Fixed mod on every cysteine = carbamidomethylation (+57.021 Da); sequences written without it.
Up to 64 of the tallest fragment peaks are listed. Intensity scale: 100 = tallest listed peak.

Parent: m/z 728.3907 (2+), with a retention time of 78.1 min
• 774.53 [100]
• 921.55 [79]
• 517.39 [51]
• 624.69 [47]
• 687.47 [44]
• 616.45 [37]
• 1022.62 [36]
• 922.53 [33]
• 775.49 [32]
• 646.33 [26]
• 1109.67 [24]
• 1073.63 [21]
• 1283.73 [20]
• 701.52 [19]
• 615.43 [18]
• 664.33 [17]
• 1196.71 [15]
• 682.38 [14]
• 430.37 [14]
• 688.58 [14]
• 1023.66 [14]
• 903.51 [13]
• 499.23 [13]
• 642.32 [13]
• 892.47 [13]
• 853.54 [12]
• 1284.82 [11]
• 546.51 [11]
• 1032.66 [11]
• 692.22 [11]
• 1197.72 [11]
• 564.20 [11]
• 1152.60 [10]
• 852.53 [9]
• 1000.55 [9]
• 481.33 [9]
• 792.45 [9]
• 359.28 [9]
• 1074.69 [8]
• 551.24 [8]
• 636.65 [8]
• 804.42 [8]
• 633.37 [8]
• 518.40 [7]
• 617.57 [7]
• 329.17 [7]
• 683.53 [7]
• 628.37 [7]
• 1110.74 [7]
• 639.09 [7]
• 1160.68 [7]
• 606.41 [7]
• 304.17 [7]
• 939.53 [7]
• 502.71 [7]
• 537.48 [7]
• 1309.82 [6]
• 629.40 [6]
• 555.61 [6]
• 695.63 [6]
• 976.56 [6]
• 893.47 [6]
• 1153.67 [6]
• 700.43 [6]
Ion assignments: y(3) +LVK at 359.28, y(4) +A at 430.37, y(5) +S at 517.39, y(6) +V at 616.45, y(7) +A at 687.47, y(8) +S at 774.53, y(9) +F at 921.55, y(10) +T at 1022.62, y(11) +S at 1109.67, y(11)²⁺ at 555.61, y(12) +S at 1196.71, y(13) +S at 1283.73, y(13)²⁺ at 642.32, b(7) at 682.38, b(10) +SAV at 939.53, b(14) at 1309.82, y(9)-H2O at 903.51, y(11)-H2O²⁺ at 546.51, y(13)-H2O²⁺ at 633.37, b(4)-H2O at 329.17, b(7)-H2O at 664.33, y(5)+i at 518.40, y(6)+i at 617.57, b(7)+i at 683.53, y(7)+i at 688.58, y(8)+i at 775.49, y(9)+i at 922.53, y(10)+i at 1023.66, y(11)+i at 1110.74, y(12)+i at 1197.72, y(13)+i at 1284.82
Best hit: TASSSTFSAVSALVK, probability 0.99
Modifications: none
Molecular formula: C63H106N16O23
Monoisotopic mass: 1454.7617 Da
Error: +3.6 ppm
Cleavages seen: 12 of 14
Taxon: Mesomycoplasma hyopneumoniae
Observed mass: 1454.767 Da
Order taken from the database: T1-A2, L13-V14

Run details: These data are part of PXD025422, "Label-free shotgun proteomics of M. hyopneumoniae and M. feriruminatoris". The study's record names Mesomycoplasma hyopneumoniae 232 and Mycoplasma feriruminatoris. Sample details: strain: 232; material: cells; medium: Hayflick medium without glucose with 0.5% sodium pyruvate; time: 48 h growth. The proteins had been digested by trypsin. Instrument: LTQ Orbitrap Velos; fragmentation: CID. Fragment tolerance: 0.5 m/z.